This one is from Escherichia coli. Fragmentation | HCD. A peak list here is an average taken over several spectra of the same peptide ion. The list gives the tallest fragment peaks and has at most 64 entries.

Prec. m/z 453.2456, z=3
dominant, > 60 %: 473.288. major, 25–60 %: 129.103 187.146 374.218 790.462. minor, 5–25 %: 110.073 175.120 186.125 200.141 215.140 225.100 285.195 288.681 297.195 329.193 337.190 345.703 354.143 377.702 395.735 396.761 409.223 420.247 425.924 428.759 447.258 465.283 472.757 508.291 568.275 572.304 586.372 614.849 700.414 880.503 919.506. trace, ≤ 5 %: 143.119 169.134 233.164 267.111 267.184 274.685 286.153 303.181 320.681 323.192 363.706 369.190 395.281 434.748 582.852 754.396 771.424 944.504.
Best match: TLSHEPGKVFSR - confident, 99%
Modifications: none
Organism: Escherichia coli
Interpreted peaks: 175.12 -> y1; 409.22 -> y3; 508.29 -> y4; 790.46 -> y7; 395.74 -> y7(2+); 919.51 -> y8; 572.30 -> y10(2+); 215.14 -> b2; 568.28 -> b5; 187.15 -> a2; 285.20 -> int GKV; 354.14 -> int SHE; 110.07 -> Imm-H